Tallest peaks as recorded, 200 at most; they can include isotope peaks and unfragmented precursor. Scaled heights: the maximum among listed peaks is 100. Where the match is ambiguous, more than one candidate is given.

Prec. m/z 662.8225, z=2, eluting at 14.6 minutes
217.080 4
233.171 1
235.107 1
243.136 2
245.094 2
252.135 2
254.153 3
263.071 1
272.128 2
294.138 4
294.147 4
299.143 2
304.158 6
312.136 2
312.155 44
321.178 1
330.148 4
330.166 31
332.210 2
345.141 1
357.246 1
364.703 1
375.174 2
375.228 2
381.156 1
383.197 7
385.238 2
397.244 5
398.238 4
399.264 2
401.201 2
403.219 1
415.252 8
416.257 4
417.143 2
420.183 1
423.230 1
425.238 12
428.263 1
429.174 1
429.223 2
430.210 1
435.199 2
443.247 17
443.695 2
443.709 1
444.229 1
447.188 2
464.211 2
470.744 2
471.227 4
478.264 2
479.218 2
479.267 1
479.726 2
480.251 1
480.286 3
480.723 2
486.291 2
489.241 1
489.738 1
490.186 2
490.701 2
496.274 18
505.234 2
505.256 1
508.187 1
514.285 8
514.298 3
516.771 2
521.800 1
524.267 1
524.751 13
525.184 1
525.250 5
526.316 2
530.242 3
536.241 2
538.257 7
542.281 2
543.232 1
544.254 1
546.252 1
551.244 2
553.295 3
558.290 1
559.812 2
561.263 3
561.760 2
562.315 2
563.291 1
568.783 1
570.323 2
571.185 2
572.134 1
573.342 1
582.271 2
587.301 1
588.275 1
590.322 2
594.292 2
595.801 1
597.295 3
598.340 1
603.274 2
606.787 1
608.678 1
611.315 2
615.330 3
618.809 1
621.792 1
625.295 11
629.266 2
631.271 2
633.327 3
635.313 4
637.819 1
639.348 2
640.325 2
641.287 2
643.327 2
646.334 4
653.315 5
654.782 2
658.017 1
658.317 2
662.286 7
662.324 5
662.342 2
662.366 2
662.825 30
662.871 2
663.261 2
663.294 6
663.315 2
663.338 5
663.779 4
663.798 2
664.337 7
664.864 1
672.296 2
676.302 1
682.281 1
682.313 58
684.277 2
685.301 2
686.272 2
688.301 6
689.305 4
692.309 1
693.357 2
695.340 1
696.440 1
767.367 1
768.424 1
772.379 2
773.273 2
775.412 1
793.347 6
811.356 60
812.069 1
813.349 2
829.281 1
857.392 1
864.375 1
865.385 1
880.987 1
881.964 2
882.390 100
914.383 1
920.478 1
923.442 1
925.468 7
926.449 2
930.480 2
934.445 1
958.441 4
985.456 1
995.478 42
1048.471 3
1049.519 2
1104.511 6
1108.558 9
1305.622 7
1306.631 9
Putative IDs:
1) ESIIAEGSFSER - 0.99
Modifications: none
Chemical formula: C56H89N15O22
Precursor error: -0.2 ppm
Protein: Lethal(2) giant larvae protein homolog SRO7 (SRO7, Q12038)
Observed mass: 1323.630 Da
Fragment matches:
b2: 217.08
internal-SF: 235.11
y2: 304.16
b3-H2O: 312.16
b3: 330.17
internal-AEGS: 345.14
a4: 415.25
a4 isotope: 416.26
b4-H2O: 425.24
b4: 443.25
a5: 486.29
y9-H2O++: 489.24
y9-H2O++ isotope: 489.74
b5-H2O: 496.27
b5: 514.29
y4: 538.26
a6: 615.33
y5: 625.30
b6: 643.33
y6: 682.31
y7-H2O: 793.35
y7: 811.36
y8-H2O: 864.38
y8-H2O isotope: 865.39
y8: 882.39
b9: 934.45
y9: 995.48
y10: 1108.56

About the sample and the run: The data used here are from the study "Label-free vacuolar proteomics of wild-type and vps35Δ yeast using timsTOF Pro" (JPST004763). Sample species: Saccharomyces cerevisiae. Cleaved with trypsin. The peptides were measured on timsTOF Pro.